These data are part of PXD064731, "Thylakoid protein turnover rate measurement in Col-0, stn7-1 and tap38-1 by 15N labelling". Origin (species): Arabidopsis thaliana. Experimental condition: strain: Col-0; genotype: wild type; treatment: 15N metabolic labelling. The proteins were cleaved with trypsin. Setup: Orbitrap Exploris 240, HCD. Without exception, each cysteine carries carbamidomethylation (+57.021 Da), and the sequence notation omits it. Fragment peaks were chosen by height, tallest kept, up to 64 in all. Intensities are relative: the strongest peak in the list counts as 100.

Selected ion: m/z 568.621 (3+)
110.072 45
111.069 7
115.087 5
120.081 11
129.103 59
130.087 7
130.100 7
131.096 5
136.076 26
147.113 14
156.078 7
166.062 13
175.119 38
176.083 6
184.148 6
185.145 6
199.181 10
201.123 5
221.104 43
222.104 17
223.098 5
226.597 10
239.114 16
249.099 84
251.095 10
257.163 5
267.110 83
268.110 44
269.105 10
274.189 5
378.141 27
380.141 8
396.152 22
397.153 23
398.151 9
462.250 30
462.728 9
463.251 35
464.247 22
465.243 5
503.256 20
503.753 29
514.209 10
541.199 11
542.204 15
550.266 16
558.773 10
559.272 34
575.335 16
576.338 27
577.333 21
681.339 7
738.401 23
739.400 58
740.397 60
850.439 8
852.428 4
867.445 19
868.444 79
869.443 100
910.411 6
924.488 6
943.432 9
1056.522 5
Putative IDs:
#1 VKDPAHLSADGTYAMK | very likely
Modifications: none; Molecular formula: C74H118N20O24S; Calculated monoisotopic mass: 1702.8349 Da; Intensity explained: 13%; Cleavages seen: 4 of 15; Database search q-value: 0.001; Precursor neutral mass: 1702.841 Da
Peak annotations: {"110.072": "imm. H", "129.103": "y(1)-H2O+", "130.087": "y(1)-NH3+", "136.076": "imm. Y", "147.113": "y(1)+", "681.339": "y(13)++", "852.428": "parent++", "943.432": "y(9)+", "1056.522": "y(10)+"}